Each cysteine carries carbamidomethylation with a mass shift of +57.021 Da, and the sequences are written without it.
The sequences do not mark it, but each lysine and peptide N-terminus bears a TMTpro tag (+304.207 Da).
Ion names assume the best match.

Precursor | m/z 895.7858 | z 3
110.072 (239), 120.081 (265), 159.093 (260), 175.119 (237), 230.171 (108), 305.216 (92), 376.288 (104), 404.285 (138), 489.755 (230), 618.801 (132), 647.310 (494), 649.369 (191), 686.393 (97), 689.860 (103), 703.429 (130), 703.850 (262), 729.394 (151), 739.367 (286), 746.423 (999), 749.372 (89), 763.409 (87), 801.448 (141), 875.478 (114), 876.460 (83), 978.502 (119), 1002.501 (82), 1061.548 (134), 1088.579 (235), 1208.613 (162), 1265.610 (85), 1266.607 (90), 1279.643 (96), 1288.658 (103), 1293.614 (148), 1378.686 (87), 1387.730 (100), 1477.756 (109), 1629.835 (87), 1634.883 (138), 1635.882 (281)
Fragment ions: 175.119 (y1+ +R); 649.369 (y5+); 746.423 (y6+ +P); 1061.548 (y8+ +WE); 1208.613 (y9+ +F); 1279.643 (y10+ +A); 978.502 (b5+); 489.755 (b5++); 618.801 (b7++ +EE); 1293.614 (b8+ +G); 647.310 (b8++); 703.850 (b9++ +I); 739.367 (b10++ +A); 729.394 (y6-NH3+); 1265.610 (a8+); 120.081 (immonium F); 159.093 (immonium W); 305.216 (cleaved tag); 1266.607 (a8+ M+1)
Plausible peptides:
#1 RCELDEEGIAFWEPPTYIR (very high)
Modifications: only the fixed ones; Elemental formula: C115[13C]7H182N28[15N]2O36S; Source protein: Adhesion G protein-coupled receptor B1 (Adgrb1, Q3UHD1); Observed mass: 2684.336 Da; Order taken from the database: R1-D5, W12-E13, P15-I18

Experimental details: The biological source of the sample is Mus musculus. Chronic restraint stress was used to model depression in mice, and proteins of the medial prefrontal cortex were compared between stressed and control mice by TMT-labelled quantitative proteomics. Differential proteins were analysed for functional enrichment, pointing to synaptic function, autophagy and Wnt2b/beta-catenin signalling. Recorded for this sample: material: medial prefrontal cortex. Proteins were subjected to digestion with trypsin. Data acquired on Orbitrap Fusion Lumos.